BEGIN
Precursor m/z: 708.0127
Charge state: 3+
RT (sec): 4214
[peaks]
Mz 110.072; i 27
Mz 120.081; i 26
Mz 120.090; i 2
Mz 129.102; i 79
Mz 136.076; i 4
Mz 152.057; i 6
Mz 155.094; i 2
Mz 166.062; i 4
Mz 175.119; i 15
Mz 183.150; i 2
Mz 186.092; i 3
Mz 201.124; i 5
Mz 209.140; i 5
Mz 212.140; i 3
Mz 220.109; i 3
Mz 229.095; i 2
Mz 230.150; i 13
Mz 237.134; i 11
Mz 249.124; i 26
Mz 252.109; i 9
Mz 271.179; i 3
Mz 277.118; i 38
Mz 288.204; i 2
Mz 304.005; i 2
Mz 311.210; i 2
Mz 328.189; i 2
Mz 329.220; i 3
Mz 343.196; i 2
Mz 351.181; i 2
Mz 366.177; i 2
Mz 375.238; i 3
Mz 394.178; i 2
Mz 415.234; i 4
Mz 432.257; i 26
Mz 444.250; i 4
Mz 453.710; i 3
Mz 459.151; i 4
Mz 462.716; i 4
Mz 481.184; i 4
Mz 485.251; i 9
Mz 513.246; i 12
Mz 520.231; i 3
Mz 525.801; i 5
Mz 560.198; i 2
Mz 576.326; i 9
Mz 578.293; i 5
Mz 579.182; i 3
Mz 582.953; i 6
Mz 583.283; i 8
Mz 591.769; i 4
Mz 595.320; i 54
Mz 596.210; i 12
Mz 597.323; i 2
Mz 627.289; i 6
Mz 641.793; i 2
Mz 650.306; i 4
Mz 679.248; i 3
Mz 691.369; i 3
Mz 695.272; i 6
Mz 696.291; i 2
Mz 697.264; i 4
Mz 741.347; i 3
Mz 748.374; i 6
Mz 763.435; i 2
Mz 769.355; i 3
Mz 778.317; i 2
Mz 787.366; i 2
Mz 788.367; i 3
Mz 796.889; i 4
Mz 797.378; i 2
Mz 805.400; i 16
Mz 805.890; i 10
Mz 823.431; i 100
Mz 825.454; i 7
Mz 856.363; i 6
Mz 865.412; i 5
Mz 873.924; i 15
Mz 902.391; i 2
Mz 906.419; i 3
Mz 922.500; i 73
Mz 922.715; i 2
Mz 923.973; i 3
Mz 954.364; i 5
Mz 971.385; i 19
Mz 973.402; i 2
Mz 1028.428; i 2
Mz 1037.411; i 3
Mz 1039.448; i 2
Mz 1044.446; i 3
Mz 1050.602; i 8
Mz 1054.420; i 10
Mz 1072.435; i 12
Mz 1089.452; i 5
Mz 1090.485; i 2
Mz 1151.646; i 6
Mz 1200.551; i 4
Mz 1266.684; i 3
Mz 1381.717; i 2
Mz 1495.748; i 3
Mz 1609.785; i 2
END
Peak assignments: {"110.072": "imm(H)", "120.081": "imm(F)", "136.076": "imm(Y)", "175.119": "y1", "201.124": "int(SI)", "209.140": "int(VH-CO)", "212.140": "int(TK-H2O)", "229.095": "int(NN)", "230.150": "int(TK)", "237.134": "int(VH)", "249.124": "a2", "252.109": "int(HN)", "271.179": "y2-NH3", "277.118": "b2", "288.204": "y2", "311.210": "int(TKV-H2O)", "328.189": "int(VDI)", "329.220": "int(TKV)", "343.196": "int(KVD)", "351.181": "int(VHN)", "366.177": "int(EVH)", "375.238": "y3", "415.234": "y4-NH3", "432.257": "y4", "444.250": "int(DTKV)", "459.151": "int(NNDD)", "481.184": "int(HNND)", "485.251": "a4", "513.246": "b4", "525.801": "y9^2", "576.326": "y10^2", "578.293": "y5-NH3", "582.953": "y15^3", "583.283": "y15^3 13C", "591.769": "b10-H2O^2", "595.320": "y5", "627.289": "b5", "641.793": "b11-NH3^2", "650.306": "b11^2", "748.374": "y13^2", "796.889": "y14-NH3^2", "805.400": "y14^2", "823.431": "y7", "856.363": "b7", "865.412": "y15-NH3^2", "873.924": "y15^2", "922.500": "y8", "954.364": "b8-NH3", "971.385": "b8", "1044.446": "a9", "1050.602": "y9", "1054.420": "b9-H2O", "1072.435": "b9", "1151.646": "y10", "1266.684": "y11", "1495.748": "y13", "1609.785": "y14"}
Top candidate: FEVHNNDDTKVDIYGSIR - 99%
Error: +1.7 ppm
Cleavages seen: 14 of 17
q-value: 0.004
From protein: Outer membrane protein (HCBAA847_1133, A0AAI8QH29)
Location: 21-38
Species: Helicobacter cinaedi
Precursor neutral mass: 2121.016 Da
Order not shown by the fragments: F1-E2, N6-D7, D12-I13

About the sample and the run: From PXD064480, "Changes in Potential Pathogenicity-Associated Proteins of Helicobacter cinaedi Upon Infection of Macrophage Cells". The sample was obtained from Helicobacter cinaedi CCUG 18818 = ATCC BAA-847. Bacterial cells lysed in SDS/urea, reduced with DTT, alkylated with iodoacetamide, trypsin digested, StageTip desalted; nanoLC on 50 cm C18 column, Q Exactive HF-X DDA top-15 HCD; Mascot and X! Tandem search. The sample: strain: ATCC BAA-847. Digestion protease: trypsin.